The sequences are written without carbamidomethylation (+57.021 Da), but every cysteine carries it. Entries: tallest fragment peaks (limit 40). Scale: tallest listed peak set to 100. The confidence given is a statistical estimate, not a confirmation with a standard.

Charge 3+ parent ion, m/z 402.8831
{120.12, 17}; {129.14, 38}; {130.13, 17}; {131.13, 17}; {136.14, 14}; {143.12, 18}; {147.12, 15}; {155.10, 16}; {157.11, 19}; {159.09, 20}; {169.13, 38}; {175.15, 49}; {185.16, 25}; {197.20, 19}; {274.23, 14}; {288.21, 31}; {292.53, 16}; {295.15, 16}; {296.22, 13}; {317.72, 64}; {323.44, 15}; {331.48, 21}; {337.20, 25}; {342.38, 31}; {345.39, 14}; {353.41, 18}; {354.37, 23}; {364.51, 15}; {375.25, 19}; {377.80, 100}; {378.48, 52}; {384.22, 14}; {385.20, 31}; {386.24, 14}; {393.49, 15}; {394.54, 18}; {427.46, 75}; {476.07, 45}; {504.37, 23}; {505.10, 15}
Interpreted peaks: 175.15 y1, 159.09 b2, 377.80 y7-H3PO4^2, 337.20 b4-H2O, 476.07 y9-H3PO4^2 or y8^2
Likeliest peptide: TGPVAVAS[Phospho]LRR [secure, 99%]
Mods: phosphorylation on S8
Chemical formula: C48H88N17O17P
Monoisotopic mass: 1205.6282 Da
Share of listed intensity explained: 23%
Protein match: UPF0606 protein KIAA1549L (KIAA1549L, Q6ZVL6)
Measured neutral mass: 1205.627 Da

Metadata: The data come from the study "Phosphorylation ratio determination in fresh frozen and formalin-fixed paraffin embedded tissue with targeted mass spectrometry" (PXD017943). Sample species: Homo sapiens. Experimental condition: material: formalin-fixed paraffin-embedded brain tissue; clinical group: normal brain. Mass spectrometer: Orbitrap Fusion Lumos. The fragment scans are low resolution (about ±0.5 m/z).